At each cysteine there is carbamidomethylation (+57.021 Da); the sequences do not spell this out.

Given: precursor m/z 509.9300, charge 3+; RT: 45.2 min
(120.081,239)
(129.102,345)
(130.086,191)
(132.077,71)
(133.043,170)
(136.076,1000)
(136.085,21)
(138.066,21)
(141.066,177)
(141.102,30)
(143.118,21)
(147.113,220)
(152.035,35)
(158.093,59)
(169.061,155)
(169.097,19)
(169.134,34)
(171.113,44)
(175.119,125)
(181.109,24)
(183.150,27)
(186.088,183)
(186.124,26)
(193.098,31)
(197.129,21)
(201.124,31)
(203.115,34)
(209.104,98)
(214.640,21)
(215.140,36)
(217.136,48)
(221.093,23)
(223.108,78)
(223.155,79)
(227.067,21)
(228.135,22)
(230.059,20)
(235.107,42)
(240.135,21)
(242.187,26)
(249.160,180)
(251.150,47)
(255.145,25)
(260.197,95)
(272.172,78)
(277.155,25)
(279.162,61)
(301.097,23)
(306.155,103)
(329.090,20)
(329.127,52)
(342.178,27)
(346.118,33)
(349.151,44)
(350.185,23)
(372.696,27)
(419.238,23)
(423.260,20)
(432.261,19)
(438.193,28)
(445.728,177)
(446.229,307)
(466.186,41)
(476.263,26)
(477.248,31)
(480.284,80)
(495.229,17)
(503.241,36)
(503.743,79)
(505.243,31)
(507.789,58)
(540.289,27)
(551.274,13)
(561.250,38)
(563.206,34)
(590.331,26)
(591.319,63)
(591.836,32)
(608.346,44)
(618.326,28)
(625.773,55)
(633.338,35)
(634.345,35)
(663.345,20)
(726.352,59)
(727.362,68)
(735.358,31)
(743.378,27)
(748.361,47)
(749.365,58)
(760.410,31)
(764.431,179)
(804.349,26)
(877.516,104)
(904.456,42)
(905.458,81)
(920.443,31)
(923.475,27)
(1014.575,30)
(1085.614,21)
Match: ANCPAHIGVQGYIK
Probability correct: 99%
PTMs: only the fixed ones | Error: +1.2 ppm | Intensity explained: 50% | Backbone bonds with an ion: 11 of 13 | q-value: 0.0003 | Organism: Treponema denticola | Observed mass: 1526.768 Da
Assignments:
y1	147.113
y2	260.197
y3	423.260
y4	480.284
y5	608.346
y7	764.431
y8	877.516
y9	1014.575
y9 2+	507.789
y10	1085.614
y11 2+	591.836
b2	186.088
b3	346.118
b9	920.443
y1-H2O	129.102
y1-NH3	130.086
y2-H2O	242.187
y5-NH3	591.319
y12-NH3 2+	663.345
b2-NH3	169.061
b3-NH3	329.090
b8-NH3	804.349
a2	158.093
int PAH	306.155
int CPA	329.127
int GVQG	342.178
int QGY	349.151
int PAHI	419.238
int CPAH	466.186
int PAHIG	476.263
immonium C(cam)	133.043
immonium Y	136.076

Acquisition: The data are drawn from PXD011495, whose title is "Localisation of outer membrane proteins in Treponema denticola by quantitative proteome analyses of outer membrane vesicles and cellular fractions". Sample source (organism): Treponema denticola ATCC 35405. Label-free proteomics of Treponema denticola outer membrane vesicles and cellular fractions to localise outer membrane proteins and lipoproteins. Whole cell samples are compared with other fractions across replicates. Recorded for this sample: strain: ATCC 35405. The protein sample was treated with trypsin for digestion. MS/MS on Q Exactive, fragmentation by HCD.